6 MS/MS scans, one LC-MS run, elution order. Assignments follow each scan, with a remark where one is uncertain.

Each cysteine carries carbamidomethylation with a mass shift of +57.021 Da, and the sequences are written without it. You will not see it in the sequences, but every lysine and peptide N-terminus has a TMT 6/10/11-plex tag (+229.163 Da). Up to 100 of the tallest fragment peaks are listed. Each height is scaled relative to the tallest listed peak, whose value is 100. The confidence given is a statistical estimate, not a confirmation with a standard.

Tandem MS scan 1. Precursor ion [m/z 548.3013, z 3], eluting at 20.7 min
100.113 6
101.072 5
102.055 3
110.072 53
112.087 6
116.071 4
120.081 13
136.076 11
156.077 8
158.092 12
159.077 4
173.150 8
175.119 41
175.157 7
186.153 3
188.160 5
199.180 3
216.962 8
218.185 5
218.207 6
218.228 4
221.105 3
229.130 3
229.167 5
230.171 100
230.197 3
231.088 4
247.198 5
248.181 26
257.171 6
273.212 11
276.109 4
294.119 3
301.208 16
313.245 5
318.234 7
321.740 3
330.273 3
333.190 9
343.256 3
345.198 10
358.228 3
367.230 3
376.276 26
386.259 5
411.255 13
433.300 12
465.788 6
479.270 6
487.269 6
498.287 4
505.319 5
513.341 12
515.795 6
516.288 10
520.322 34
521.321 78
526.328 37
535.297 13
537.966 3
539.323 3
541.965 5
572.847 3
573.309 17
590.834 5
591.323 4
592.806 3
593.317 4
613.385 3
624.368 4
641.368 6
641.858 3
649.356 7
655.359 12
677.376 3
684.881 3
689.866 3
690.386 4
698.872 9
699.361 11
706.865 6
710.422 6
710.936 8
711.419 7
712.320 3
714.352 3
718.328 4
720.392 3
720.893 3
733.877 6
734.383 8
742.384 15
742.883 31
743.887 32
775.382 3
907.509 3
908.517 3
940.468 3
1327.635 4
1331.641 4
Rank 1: DLDKYSESAR picked at isotope +1 - 99%
Theoretical neutral mass: 1640.8775 Da
Explained intensity: 29%
Assignments: 175.119 y1, 333.190 y3, 712.320 y6, 535.297 y7 2+, 592.806 y8 2+, 649.356 y9 2+, 345.198 b1, 573.309 b3, 465.788 b4 2+, 590.834 b6 2+, 655.359 b7 2+, 698.872 b8 2+, 734.383 b9 2+, 158.092 y1-NH3, 229.130 y2-NH3, 689.866 b8-H2O 2+, 541.965 precursor-H2O 3+, 102.055 imm(E), 112.087 imm(R-NH3), 136.076 imm(Y), 230.171 cleaved tag

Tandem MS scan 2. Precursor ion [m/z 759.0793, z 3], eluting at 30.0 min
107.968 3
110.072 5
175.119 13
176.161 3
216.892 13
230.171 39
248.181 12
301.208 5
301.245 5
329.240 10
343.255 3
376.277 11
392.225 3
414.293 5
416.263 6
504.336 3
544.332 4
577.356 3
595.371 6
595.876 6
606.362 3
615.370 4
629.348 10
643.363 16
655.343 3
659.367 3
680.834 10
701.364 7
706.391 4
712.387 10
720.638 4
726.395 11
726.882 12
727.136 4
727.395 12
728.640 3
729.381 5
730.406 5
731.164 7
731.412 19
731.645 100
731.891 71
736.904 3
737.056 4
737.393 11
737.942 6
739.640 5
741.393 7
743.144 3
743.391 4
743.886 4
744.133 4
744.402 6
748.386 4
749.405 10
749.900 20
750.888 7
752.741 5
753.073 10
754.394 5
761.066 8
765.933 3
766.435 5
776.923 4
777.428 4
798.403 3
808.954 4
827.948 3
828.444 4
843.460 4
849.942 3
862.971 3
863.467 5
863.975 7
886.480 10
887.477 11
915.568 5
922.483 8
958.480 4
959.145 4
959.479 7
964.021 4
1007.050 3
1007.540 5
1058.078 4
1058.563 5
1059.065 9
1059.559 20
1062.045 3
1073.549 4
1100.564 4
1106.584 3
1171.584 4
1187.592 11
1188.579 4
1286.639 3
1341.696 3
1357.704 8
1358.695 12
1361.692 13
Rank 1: no confident match

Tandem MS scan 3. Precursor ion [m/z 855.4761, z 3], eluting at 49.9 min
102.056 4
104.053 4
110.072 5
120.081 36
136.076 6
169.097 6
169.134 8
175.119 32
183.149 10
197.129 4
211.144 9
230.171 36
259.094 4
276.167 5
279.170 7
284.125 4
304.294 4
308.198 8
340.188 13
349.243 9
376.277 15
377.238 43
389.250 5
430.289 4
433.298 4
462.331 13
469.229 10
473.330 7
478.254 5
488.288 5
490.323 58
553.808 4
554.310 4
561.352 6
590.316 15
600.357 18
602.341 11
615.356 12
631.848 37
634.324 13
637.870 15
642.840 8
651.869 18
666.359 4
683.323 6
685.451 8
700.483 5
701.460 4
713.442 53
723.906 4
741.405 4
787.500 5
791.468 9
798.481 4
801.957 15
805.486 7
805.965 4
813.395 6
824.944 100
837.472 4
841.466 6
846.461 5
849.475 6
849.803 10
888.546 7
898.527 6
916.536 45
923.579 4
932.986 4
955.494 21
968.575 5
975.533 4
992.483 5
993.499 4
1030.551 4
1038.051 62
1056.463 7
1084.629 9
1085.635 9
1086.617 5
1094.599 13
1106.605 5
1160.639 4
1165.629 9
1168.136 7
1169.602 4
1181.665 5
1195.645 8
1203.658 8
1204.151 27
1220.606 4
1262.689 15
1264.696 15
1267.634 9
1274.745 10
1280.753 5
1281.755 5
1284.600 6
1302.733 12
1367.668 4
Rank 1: unidentified

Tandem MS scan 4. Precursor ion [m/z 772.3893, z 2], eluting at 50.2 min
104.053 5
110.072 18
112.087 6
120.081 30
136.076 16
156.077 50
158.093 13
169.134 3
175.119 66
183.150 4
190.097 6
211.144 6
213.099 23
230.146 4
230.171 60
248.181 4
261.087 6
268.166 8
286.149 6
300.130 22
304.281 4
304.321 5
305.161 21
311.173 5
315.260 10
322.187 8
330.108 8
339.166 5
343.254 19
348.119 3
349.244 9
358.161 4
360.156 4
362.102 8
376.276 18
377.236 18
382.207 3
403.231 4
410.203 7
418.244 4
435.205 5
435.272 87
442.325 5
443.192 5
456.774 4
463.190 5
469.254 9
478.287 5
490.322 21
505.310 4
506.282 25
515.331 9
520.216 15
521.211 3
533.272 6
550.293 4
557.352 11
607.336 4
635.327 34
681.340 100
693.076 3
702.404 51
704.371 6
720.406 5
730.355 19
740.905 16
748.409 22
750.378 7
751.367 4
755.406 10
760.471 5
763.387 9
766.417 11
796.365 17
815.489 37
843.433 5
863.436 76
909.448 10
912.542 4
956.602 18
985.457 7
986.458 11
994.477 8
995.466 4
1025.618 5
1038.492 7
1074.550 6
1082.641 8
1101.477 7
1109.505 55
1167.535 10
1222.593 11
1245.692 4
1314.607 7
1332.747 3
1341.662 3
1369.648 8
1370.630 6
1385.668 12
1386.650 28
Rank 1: FEELN[Deamidated]MDLFR - 99%
Theoretical neutral mass: 1542.7591 Da
Explained intensity: 53%
Protein: Endoplasmic reticulum chaperone BiP (Hspa5, P06761)
Species: Rattus norvegicus
Assignments: 175.119 y1, 322.187 y2, 435.272 y3, 550.293 y4, 681.340 y5, 796.365 y6, 909.448 y7, 1038.492 y8, 1167.535 y9, 377.236 b1, 506.282 b2, 635.327 b3, 748.409 b4, 863.436 b5, 994.477 b6, 1109.505 b7, 1222.593 b8, 1369.648 b9, 158.093 y1-NH3, 305.161 y2-NH3, 418.244 y3-NH3, 533.272 y4-NH3, 349.244 a1, 478.287 a2, 607.336 a3, 1341.662 a9, 763.387 precursor-H2O 2+, 358.161 int ELN[Deamidated], 360.156 int LN[Deamidated]M, 362.102 int N[Deamidated]MD, 104.053 imm(M), 112.087 imm(R-NH3), 120.081 imm(F), 230.171 cleaved tag

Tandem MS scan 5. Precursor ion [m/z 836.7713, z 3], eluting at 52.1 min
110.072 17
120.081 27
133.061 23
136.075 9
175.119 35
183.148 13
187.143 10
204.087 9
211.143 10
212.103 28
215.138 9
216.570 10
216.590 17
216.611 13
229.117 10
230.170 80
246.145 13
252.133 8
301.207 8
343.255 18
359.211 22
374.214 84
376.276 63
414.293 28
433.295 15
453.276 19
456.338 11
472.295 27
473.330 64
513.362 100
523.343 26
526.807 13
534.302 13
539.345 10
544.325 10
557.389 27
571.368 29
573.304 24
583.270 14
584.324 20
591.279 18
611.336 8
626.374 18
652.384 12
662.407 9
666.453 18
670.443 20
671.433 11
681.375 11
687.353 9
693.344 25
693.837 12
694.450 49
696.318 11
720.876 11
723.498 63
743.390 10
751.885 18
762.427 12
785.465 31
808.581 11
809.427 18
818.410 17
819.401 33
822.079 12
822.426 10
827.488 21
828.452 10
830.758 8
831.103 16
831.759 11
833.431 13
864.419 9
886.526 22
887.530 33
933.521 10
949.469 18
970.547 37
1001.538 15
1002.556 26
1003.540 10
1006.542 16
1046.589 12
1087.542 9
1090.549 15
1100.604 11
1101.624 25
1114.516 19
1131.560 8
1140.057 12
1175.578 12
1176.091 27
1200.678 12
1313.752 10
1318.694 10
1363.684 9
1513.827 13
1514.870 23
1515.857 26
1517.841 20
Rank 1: GYLVTQDELDQTLEEFK plus a sodium ion in place of a proton (+21.982 Da), site not determined - 30%
Assignments: 376.276 y1, 523.343 y2, 652.384 y3, 573.304 y7 2+, 687.353 y9 2+, 751.885 y10 2+, 662.407 b4, 1006.542 b7, 1363.684 b10, 864.419 y12-H2O 2+, 830.758 precursor-H2O 3+, 120.081 imm(F), 136.075 imm(Y), 230.170 cleaved tag

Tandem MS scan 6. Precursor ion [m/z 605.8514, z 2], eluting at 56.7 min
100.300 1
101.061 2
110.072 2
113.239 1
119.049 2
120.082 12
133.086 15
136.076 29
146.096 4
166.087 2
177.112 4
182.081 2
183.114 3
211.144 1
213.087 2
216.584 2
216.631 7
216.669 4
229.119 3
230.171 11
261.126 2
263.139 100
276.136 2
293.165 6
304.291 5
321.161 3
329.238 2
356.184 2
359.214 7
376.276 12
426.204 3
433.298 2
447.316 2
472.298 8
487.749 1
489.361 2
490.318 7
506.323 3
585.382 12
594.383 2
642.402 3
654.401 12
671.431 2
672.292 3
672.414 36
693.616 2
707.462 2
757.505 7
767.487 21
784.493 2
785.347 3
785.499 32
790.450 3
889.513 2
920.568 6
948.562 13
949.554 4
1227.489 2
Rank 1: ELISLYPF - 99%
Theoretical neutral mass: 1209.6848 Da
Explained intensity: 70%
Protein: Transforming growth factor, beta receptor associated protein 1 (Tgfbrap1, A0A0G2JV19)
Species: Rattus norvegicus
Assignments: 166.087 y1, 263.139 y2, 426.204 y3, 359.214 b1, 472.298 b2, 585.382 b3, 672.414 b4, 785.499 b5, 948.562 b6, 654.401 b4-H2O, 767.487 b5-H2O, 757.505 a5, 920.568 a6, 261.126 int YP, 120.082 imm(F), 136.076 imm(Y), 230.171 cleaved tag

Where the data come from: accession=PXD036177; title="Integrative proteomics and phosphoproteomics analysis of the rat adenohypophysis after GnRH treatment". The sample comes from Rattus norvegicus. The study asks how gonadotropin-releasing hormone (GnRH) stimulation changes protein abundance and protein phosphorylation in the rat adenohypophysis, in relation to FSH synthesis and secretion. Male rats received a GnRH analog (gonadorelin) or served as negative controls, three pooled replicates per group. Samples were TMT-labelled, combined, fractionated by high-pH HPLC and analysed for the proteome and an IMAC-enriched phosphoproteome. Sample conditions: material: adenohypophysis; multiplexed conditions: negative control and GnRH (gonadorelin) treated. Cleaved with trypsin. Acquisition: HCD on Q Exactive HF.